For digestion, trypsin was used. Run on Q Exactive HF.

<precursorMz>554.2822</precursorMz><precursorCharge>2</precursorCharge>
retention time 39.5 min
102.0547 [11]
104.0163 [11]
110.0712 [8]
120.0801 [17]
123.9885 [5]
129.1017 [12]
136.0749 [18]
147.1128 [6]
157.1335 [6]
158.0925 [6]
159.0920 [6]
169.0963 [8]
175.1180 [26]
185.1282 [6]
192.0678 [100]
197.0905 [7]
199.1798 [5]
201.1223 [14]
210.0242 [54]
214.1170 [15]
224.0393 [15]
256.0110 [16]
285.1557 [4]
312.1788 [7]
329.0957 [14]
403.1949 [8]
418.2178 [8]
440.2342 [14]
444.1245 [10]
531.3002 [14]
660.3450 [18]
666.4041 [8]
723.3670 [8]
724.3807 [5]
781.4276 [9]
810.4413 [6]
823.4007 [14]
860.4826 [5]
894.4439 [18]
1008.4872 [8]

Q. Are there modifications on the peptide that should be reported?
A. No modification to report.

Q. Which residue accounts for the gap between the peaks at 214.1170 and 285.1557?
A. The distance between the peaks is 71.0387, which fits the residue mass of alanine (A), 71.0371.

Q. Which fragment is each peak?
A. imm. E = 102.0547, imm. Y = 136.0749, y1-NH3 = 158.0925, imm. W = 159.0920, y1 = 175.1180, b2-NH3 = 197.0905, b2 = 214.1170, b3 = 285.1557, y3 = 418.2178, y4 = 531.3002, y5 = 660.3450, y6 = 823.4007, y7 = 894.4439, y8 = 1008.4872

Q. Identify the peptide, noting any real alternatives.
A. VNAYELGWR
Confidence in the match: confident

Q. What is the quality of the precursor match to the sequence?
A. A theoretical m/z of 554.2827 puts the error at -0.9 ppm.